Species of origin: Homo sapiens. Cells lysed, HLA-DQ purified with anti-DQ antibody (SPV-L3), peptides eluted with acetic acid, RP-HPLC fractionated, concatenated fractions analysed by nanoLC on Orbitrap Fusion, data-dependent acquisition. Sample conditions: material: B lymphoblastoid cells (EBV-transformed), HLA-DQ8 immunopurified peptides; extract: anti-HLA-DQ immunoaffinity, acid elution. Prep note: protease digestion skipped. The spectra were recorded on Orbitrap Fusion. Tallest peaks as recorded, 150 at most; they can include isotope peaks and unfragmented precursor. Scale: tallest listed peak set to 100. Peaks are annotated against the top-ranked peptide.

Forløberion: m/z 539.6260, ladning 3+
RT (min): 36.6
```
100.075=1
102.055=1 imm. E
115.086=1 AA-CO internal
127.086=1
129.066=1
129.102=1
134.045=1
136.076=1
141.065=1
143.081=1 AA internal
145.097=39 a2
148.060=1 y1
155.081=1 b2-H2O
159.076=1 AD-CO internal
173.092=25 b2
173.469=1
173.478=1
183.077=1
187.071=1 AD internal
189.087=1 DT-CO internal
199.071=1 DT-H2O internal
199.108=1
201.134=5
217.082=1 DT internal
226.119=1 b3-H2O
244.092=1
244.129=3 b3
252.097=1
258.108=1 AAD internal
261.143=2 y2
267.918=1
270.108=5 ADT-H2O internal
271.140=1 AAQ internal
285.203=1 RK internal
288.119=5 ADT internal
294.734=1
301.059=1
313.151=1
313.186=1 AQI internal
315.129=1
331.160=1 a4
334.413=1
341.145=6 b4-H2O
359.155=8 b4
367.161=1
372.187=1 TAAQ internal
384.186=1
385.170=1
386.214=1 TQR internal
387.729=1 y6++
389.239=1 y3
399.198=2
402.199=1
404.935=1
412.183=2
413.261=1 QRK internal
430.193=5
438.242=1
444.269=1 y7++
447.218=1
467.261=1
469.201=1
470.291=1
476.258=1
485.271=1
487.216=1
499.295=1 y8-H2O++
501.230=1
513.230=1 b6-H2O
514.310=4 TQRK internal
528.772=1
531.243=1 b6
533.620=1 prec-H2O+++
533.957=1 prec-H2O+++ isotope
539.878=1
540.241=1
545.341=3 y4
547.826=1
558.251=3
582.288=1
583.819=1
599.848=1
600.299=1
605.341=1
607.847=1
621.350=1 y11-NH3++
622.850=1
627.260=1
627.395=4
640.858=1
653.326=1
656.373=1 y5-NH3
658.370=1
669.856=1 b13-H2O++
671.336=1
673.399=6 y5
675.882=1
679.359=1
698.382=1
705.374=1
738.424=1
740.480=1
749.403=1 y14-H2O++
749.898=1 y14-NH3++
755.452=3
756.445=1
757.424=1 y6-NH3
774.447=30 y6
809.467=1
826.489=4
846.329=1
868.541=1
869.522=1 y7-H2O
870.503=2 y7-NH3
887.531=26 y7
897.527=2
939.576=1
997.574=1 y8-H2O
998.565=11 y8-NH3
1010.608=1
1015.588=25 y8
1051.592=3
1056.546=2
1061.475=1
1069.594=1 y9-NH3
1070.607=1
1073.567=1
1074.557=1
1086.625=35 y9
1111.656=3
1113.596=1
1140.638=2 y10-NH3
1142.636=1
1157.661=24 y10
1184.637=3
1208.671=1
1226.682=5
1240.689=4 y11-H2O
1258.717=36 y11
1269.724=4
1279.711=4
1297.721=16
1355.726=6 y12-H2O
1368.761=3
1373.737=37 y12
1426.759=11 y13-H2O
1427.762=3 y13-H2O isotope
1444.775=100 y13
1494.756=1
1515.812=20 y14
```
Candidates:
#1 TAADTAAQITQRKLE [99%]
Modified residues: none
Chemical formula: C67H117N21O25
Mass error: +2.0 ppm
Explained intensity: 82%
Cleavages seen: 14 of 14
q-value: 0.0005
Residues whose order the peaks leave open: none